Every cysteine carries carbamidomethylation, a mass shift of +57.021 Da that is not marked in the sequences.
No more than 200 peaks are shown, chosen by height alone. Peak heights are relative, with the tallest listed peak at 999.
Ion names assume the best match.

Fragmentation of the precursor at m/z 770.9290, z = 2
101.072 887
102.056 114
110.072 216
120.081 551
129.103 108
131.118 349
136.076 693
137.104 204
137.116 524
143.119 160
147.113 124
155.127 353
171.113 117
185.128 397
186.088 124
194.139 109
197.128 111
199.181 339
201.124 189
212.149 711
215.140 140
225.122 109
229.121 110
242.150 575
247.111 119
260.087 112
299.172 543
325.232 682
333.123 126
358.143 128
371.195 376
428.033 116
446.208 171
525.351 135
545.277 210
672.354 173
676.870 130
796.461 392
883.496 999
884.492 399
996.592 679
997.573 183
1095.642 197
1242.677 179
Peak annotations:
| m/z | ion |
|---|---|
| 883.496 | y9 |
| 101.072 | immonium Q |
| 212.149 | y2 |
| 325.232 | y3 |
| 996.592 | y10 |
| 299.172 | b3 |
| 137.116 | y1-H2O |
| 884.492 | y9 M+1 |
| 796.461 | y8 |
| 155.127 | y1 |
| 545.277 | b5 |
| 1095.642 | y11 |
| 201.124 | int LS |
| 1242.677 | y12 |
| 446.208 | b4 |
| 143.119 | a2 |
| 525.351 | y5 |
| 676.870 | y13-H2O²⁺ |
| 333.123 | int GQM(ox) |
| 186.088 | int GQ |
| 247.111 | int M(ox)V |
| 171.113 | b2 |
| 194.139 | y2-H2O |
Top hit: LGQM(ox)VLSGVDTVLGK(+8) 0.99
Modified residues: oxidation on M4 and a heavy SILAC label on K15
Calculated mass: 1539.8422 Da
Mass error: +0.8 ppm
Bond coverage: 10 of 14
Source protein: Perilipin-3 (PLIN3, O60664)
Residues: 181-195
Stretches of unproven order: L1-G2, G8-D10, T11-V12

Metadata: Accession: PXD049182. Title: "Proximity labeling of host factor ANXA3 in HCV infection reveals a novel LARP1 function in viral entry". Recorded for this sample: organism: Homo sapiens; hepatitis C virus; strain: Huh7.5; material: cell lysate streptavidin pull-down; extract: biotinylated proteins, streptavidin enrichment, in-gel trypsin digest. Protease used: trypsin. Which instrument and fragmentation? Q Exactive and HCD.